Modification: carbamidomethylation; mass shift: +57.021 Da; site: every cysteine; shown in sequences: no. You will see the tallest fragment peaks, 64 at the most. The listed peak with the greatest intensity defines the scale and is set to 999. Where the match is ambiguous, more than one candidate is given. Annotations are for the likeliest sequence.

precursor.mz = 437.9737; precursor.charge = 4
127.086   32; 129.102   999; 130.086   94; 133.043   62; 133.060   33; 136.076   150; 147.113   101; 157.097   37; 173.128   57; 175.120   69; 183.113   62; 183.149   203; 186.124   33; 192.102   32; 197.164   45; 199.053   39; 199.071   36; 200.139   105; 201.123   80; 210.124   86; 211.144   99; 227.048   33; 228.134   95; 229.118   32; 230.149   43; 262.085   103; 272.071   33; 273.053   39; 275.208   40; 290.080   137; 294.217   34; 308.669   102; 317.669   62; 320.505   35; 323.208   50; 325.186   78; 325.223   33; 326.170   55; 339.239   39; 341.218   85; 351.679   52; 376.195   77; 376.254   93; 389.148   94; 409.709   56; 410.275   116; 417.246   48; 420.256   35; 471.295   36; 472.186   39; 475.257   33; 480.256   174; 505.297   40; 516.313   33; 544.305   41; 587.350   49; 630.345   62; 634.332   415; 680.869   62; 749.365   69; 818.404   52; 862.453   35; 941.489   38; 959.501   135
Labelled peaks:
147.113 y1 +K
275.208 y2 +K
376.254 y3 +T
505.297 y4 +E
317.669 y5++ +E
749.365 y6 +D
862.453 y7 +L
959.501 y8 +P
480.256 y8++
320.505 y8+++
544.305 y9++ +K
630.345 y11++ +TA
680.869 y12++ +T
290.080 b2 +CE
389.148 b3 +V
129.102 y1-H2O
130.086 y1-NH3
308.669 y5-H2O++
941.489 y8-H2O
272.071 b2-H2O
472.186 b4-H2O
133.043 a1
262.085 a2
326.170 int. PLD
339.239 int. KPL
410.275 int. AKPL
Top hit: CEVTTAKPLDEETKK
Probability correct: 99%
Modifications: only the fixed ones
Molecular formula: C73H125N19O28S
Theoretical neutral mass: 1747.8662 Da
Mass error: -0.3 ppm
Matched intensity: 52%
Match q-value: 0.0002

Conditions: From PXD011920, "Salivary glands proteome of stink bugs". Comparative proteomics of salivary glands from two phytophagous stink bugs, the invasive brown marmorated stink bug and the native southern green stink bug, to characterise salivary proteins potentially involved in plant-insect interactions. Salivary glands were dissected from mature females of each species and analysed by LC-MS/MS. Recorded for this sample: material: salivary glands (mature females); extract: soluble protein, trypsin digest. The proteins were cleaved with trypsin. Spectra from Q Exactive Plus.